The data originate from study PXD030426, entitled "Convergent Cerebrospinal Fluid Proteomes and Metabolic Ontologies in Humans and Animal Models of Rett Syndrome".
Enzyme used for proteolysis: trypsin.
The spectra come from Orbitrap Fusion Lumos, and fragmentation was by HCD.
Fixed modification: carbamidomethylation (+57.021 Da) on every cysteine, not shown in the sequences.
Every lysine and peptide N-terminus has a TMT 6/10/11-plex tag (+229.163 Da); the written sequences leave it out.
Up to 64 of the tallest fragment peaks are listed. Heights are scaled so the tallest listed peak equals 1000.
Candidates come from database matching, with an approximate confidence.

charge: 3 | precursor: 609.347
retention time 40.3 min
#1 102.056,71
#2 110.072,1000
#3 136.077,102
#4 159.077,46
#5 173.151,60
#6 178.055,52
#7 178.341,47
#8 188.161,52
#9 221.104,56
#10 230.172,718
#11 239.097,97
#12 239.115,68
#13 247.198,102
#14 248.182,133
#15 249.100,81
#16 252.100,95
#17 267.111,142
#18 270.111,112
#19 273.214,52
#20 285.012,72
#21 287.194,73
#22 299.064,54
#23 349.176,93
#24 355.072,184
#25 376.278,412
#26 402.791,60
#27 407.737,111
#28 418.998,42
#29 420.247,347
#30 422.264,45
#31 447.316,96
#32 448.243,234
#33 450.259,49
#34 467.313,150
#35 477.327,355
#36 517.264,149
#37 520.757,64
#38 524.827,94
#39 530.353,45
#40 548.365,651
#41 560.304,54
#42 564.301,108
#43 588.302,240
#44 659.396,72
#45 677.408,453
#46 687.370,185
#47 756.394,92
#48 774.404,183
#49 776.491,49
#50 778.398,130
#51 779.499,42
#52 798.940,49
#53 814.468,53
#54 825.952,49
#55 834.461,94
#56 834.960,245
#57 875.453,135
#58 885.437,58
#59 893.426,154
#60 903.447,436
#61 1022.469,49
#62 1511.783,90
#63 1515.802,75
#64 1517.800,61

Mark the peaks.
ion	m/z
imm(E)	102.056
imm(Y)	136.077
cleaved tag	230.172
b1	287.194
y1	376.278
y3^2	402.791
a2	422.264
y2	447.316
b2	450.259
y4^2	467.313
y5^2	524.827
b3	564.301
b5	778.398
b6	893.426
b7	1022.469

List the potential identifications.
GYNVN(deam)DEKAK
Estimated probability: 0.98

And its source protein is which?
Brain acid soluble protein 1 (BASP1, P80723, Homo sapiens), residues 11 to 20; number of other genes with the same peptide: 1.

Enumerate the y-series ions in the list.
y1, y2, y3, y4 and y5.

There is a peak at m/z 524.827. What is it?
Peak at m/z 524.827, assigned y5^2: the last 5 residues (DEKAK), charge 2+.